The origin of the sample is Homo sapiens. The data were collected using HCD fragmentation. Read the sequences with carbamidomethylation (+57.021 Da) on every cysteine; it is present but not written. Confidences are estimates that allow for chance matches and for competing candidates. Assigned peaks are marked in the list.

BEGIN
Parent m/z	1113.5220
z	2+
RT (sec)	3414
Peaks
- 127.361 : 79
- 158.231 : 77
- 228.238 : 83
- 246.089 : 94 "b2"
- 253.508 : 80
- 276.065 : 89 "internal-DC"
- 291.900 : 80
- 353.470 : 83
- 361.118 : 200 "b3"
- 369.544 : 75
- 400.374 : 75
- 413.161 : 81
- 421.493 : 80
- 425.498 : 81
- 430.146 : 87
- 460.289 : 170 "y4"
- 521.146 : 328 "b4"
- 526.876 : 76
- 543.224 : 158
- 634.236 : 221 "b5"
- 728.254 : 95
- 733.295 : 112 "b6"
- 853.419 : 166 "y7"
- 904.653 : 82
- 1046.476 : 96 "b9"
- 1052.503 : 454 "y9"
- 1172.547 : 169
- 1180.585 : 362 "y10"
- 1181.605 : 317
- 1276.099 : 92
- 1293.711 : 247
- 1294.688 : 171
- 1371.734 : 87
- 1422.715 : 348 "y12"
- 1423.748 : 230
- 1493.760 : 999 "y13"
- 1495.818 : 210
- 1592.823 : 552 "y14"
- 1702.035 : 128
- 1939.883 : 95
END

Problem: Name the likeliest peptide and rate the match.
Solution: NMDCIVAEIKAQYDDIATR (prob. 99%)